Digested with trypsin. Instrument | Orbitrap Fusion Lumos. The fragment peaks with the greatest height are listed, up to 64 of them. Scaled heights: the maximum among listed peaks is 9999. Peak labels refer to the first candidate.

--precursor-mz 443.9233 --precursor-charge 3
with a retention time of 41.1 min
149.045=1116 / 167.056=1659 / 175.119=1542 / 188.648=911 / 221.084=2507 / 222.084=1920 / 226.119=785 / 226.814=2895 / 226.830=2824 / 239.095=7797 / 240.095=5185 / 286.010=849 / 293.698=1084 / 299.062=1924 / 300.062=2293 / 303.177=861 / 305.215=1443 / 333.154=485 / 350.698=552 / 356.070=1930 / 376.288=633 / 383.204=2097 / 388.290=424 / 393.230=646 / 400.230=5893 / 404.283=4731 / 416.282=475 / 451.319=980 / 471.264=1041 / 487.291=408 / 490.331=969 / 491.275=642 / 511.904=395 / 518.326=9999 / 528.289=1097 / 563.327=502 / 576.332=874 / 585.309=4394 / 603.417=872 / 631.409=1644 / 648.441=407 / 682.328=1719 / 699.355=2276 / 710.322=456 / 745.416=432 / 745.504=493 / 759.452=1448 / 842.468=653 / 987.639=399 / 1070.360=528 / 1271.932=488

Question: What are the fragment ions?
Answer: y1 175.119, internal PQ 226.119, y2 303.177, whole tag 305.215, a1 376.288, y3-NH3 383.204, y3 400.230, b1 404.283, y4 471.264, a2 490.331, b2 518.326, y5 528.289, y6 585.309, a3 603.417, b3 631.409, y7-NH3 682.328, y7 699.355, b6-NH3 842.468

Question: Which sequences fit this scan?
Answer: [TMTpro]-VNINGGAPQR
Estimated probability: 0.99

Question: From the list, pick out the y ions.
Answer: y1, y2, y3, y4, y5, y6 and y7.

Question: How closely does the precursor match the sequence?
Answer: Referenced to the computed m/z of 443.9235, the error is -0.4 ppm.

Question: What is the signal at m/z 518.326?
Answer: At m/z 518.326 the ion is b2, which denotes the first 2 residues (VN), charge 1+.